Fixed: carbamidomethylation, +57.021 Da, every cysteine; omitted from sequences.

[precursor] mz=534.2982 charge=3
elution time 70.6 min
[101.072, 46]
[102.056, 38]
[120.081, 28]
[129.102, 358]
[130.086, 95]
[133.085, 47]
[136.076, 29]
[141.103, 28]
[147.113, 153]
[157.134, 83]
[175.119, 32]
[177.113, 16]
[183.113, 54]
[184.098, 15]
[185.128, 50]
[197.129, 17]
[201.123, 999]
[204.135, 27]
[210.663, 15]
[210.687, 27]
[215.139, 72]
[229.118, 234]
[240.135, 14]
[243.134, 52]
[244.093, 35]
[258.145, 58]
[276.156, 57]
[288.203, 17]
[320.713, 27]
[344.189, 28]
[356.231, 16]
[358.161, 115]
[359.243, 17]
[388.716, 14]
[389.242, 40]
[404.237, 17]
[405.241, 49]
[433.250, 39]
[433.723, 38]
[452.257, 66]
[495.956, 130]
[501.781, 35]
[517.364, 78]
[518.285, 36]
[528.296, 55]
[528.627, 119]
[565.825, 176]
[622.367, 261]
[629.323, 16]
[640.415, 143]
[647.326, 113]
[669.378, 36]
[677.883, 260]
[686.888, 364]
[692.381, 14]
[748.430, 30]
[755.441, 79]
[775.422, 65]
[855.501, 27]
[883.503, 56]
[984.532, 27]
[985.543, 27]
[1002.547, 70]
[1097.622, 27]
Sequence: DLEIKNLKEEIEK [confident]
Molecular formula: C70H121N17O25
Calculated mass: 1599.8720 Da
Mass error: +0.5 ppm
Protein: Serine/threonine-protein kinase MRCK alpha (CDC42BPA, Q5VT25)
Protein's organism: Homo sapiens
Measured neutral mass: 1599.873 Da
Interpreted peaks: 102.056 (immonium E), 129.102 (y1-H2O+), 130.086 (y1-NH3+), 147.113 (y1+), 201.123 (a2+), 215.139 (int(LE-CO)), 229.118 (b2+), 243.134 (int(LE)), 258.145 (y2-H2O+), 276.156 (y2+), 356.231 (int(IKN)), 358.161 (b3+), 389.242 (y3+), 495.956 (y12+++), 501.781 (y8++), 518.285 (y4+), 528.296 (p-H2O+++), 528.627 (p-NH3+++), 565.825 (y9++), 622.367 (y10++), 647.326 (y5+), 677.883 (y11-H2O++), 686.888 (y11++), 775.422 (y6+), 984.532 (y8-H2O+), 985.543 (y8-H2O+ isotope), 1002.547 (y8+)

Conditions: Taxon: Homo sapiens. Recorded for this sample: material: cultured breast cancer cells. Proteolytic enzyme: trypsin. Fragmentation type: HCD.